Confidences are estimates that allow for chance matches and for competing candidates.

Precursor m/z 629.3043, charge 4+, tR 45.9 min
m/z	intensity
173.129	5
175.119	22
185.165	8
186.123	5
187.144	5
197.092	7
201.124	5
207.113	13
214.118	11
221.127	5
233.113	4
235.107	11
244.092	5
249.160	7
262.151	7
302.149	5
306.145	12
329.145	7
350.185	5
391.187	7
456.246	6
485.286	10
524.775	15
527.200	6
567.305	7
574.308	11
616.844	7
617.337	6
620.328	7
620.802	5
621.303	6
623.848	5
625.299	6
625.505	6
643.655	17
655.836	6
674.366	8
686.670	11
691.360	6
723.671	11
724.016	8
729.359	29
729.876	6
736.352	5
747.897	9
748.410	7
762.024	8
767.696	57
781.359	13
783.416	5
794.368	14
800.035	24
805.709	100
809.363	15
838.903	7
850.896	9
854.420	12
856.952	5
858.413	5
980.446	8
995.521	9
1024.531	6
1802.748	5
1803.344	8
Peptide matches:
#1 VNDQEGREEFYVHYVGFNRR, near certain, 99%
Theoretical neutral mass: 2513.1836 Da
Intensity explained: 50%
Cleavages seen: 12 of 19
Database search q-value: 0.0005
Protein's organism: Homo sapiens
Neutral mass: 2513.188 Da
Order not fixed by the main ion series: G6-R7, E8-F10, V15-R19
Peaks accounted for:
805.709	y19^3
767.696	y18^3
729.359	y17^3
175.119	y1
643.655	y15^3
524.775	y8^2
781.359	b7-18
686.670	y16^3
214.118	b2
574.308	y9^2
748.410	y6
197.092	b2-17
391.187	b7-18^2
329.145	b3
655.836	y10^2
456.246	y7^2
186.123	a2
858.413	y13^2
350.185	y8^3
244.092	int(DQ)
Likely co-fragmented peptide: SFAVYAATATEK (2+), giving b2 235.107, b3 306.145, y7 691.360, y8 854.420, y10 1024.531

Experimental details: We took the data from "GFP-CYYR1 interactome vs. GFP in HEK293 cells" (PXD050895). The sample comes from Homo sapiens. Conditions of this sample: strain: HEK293; material: cell lysate; extract: GFP-Trap affinity pull-down. The digest was prepared with trypsin. Mass spectrometer Q Exactive HF-X, fragmentation HCD.